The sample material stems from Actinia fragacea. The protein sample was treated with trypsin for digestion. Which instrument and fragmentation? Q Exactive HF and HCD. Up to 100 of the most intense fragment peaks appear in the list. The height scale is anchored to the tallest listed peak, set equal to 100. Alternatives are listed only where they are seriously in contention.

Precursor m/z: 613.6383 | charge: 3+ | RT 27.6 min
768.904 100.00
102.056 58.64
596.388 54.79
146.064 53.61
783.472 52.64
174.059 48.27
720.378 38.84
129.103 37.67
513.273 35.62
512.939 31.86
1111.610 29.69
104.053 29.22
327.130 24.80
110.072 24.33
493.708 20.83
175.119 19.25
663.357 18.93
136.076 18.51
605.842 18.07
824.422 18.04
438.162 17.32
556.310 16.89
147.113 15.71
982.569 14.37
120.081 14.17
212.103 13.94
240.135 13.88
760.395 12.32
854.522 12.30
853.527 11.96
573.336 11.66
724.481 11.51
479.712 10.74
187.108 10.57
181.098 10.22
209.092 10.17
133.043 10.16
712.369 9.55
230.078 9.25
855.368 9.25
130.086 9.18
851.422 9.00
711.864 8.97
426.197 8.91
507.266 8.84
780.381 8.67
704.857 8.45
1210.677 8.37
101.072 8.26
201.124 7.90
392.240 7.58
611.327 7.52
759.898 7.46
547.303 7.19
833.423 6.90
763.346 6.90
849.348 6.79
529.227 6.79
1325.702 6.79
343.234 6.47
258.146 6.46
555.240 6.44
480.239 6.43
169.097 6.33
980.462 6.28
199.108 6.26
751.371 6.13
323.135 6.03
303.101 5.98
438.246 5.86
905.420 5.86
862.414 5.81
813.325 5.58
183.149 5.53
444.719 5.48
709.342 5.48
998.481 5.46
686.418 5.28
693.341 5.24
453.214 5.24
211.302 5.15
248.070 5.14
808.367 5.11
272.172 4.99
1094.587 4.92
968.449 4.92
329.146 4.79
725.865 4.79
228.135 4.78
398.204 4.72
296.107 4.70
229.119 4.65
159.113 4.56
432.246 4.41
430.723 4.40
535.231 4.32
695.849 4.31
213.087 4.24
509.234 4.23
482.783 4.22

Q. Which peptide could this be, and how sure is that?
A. [+42.0106]-MEPNDVEEEKPRPVK - very high, 99%

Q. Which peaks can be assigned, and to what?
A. 102.056 (imm. E), 104.053 (imm. M), 129.103 (y1-H2O), 130.086 (y1-NH3), 146.064 (a1), 147.113 (y1), 174.059 (b1), 201.124 (int VE-CO), 212.103 (int PN), 229.119 (int VE), 230.078 (int ND), 240.135 (int EK-H2O), 258.146 (int EK), 303.101 (b2), 327.130 (int PND), 329.146 (int NDV), 343.234 (y3), 426.197 (int PNDV), 482.783 (y8-H2O^2+), 512.939 (y13^3+), 513.273 (y13^3+ M+1), 547.303 (y9-H2O^2+), 555.240 (int PNDVE), 556.310 (y9^2+), 596.388 (y5), 605.842 (y10^2+), 663.357 (y11^2+), 711.864 (y12-NH3^2+), 712.369 (y12-NH3^2+ M+1), 720.378 (y12^2+), 724.481 (y6), 759.898 (y13-H2O^2+), 760.395 (y13-NH3^2+), 768.904 (y13^2+), 824.422 (y14-H2O^2+), 833.423 (y14^2+), 853.527 (y7), 982.569 (y8), 1094.587 (y9-NH3), 1111.610 (y9), 1210.677 (y10), 1325.702 (y11)